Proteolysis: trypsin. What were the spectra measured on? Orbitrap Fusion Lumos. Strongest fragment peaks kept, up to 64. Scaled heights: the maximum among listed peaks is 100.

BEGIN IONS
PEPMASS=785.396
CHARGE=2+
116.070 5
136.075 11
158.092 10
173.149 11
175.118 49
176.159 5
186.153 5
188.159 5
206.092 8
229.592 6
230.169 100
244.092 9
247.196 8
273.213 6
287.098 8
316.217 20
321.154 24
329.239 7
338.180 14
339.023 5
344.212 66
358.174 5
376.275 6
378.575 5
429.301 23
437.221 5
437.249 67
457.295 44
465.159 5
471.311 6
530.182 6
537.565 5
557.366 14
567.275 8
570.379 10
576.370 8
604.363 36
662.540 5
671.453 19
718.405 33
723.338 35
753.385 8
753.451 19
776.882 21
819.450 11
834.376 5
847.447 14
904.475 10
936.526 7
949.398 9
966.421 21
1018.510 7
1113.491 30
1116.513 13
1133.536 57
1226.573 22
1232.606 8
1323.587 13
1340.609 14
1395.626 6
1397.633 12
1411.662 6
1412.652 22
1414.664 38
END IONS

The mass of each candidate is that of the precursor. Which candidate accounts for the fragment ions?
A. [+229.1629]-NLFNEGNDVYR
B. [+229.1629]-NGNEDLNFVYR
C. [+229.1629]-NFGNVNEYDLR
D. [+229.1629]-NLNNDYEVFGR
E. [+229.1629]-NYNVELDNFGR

A, i.e. [+229.1629]-NLFNEGNDVYR. Matching b and y ions: 16 for A, 7 for B, 3 for C, 5 for D and 3 for E.

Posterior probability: 0.99
Explained peaks: 230.169 (intact tag) | 437.249 (y3) | 344.212 (b1) | 1133.536 (b8) | 175.118 (y1) | 457.295 (b2) | 604.363 (b3) | 723.338 (y6) | 718.405 (b4) | 1113.491 (y9) | 321.154 (y2-17) | 429.301 (a2) | 1226.573 (y10) | 776.882 (precursor-17^2) | 966.421 (y8) | 316.217 (a1) | 847.447 (b5) | 338.180 (y2) | 1116.513 (b8-17) | 136.075 (immonium Y) | 819.450 (a5) | 158.092 (y1-17) | 904.475 (b6) | 949.398 (y8-17) | 244.092 (internal-NE) | 287.098 (internal-GND) | 1232.606 (b9) | 576.370 (a3) | 1018.510 (b7) | 834.376 (y7-18)